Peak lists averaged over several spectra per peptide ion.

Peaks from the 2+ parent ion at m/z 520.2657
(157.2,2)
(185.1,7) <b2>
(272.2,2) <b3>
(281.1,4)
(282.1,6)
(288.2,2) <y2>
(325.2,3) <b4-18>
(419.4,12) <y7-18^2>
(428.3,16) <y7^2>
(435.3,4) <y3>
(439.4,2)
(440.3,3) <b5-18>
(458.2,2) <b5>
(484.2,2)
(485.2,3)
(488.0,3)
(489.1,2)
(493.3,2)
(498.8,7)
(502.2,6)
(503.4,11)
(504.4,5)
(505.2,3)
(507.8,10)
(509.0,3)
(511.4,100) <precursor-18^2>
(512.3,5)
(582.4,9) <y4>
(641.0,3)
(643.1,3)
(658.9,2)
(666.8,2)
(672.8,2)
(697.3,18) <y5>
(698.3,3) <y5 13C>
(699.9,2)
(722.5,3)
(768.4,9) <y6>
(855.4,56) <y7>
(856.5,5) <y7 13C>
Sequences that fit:
#1 ALSADFM[+15.9949]LR (prob. 0.99)
Modifications: oxidation on M7 | Molecular formula: C45H74N12O14S | Share of listed intensity explained: 73% | Bond coverage: 6 of 8 | Residues the ladder does not order: A1-L2, L8-R9

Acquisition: The biological material was derived from Schizosaccharomyces pombe. Fragmentation: CID. MS2 resolution: low (0.5 m/z tolerance).